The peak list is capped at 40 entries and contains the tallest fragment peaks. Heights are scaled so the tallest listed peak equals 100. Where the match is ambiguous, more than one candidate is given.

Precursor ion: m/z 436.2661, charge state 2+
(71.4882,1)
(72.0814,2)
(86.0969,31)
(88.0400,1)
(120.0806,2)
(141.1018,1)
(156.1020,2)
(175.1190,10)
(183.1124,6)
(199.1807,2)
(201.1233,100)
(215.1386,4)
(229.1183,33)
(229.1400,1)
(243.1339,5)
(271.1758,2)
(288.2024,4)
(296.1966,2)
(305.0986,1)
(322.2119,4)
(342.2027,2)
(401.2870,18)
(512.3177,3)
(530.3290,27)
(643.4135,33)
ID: DLLELLR (confident, 99%)
Error: +0.2 ppm
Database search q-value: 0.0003
Observed mass: 870.518 Da
Residues the ladder does not order: D1-L2
Interpreted peaks: y1 +R 175.1190, y2 +L 288.2024, y3 +L 401.2870, y4 +E 530.3290, y5 +L 643.4135, y5 2+ 322.2119, b2 +DL 229.1183, b3 +L 342.2027, y2-NH3 271.1758, y4-H2O 512.3177, a1 88.0400, a2 201.1233, internal LE-CO 215.1386, internal LE 243.1339, imm(L/I) 86.0969

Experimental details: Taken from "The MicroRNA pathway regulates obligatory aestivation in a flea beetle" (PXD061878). The analysed material came from Psylliodes chrysocephalus. Recorded for this sample: material: whole body, adult females (pool of 4). Proteins were subjected to digestion with trypsin. Acquisition details: instrument Q Exactive, fragmentation HCD.